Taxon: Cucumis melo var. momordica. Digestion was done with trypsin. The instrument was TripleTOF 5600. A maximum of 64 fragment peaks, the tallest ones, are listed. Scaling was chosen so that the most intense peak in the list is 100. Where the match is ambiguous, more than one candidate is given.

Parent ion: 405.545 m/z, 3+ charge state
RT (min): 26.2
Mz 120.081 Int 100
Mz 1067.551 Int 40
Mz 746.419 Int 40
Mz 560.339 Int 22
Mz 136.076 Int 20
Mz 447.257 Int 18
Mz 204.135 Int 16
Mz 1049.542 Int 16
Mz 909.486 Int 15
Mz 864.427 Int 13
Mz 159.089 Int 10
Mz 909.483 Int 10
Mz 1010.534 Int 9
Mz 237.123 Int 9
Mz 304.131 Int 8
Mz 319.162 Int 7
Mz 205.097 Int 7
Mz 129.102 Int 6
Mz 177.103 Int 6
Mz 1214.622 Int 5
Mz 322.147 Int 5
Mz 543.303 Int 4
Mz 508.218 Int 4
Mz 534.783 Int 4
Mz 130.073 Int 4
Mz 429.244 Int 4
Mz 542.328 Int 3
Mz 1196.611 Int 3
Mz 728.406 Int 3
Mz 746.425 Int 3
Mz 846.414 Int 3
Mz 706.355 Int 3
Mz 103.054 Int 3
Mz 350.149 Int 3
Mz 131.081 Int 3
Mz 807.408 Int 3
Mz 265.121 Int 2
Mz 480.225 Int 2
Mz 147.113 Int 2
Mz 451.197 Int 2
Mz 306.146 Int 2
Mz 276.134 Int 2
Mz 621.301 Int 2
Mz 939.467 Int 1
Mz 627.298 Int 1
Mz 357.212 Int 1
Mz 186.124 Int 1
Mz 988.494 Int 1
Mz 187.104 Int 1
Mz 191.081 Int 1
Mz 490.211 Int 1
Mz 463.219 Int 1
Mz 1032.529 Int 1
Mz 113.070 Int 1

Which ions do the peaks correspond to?
120.081 → imm F
129.102 → y1-18
136.076 → imm Y
147.113 → y1
159.089 → imm W
177.103 → a2
186.124 → y2-18
204.135 → y2
205.097 → b2
237.123 → internal TY-28
265.121 → internal TY
306.146 → b3
319.162 → y3
350.149 → internal YW
357.212 → internal IKD
429.244 → y4-18
447.257 → y4
451.197 → b4-18
508.218 → internal GTYW
542.328 → y5-18
560.339 → y5
728.406 → y6-18
746.419 → y6
909.483 → y7
1010.534 → y8
1049.542 → y9-18
1067.551 → y9
1214.622 → parent

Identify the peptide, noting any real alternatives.
FGTYWIKDGK (very strong)

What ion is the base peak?
The ion imm F gives the peak at m/z 120.081; it corresponds to the immonium ion of phenylalanine.

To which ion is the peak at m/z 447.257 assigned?
The ion at m/z 447.257 is y4, corresponding to the last 4 residues (KDGK), charge 1+.

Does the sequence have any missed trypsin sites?
Missed cleavage count: 1; located after K7.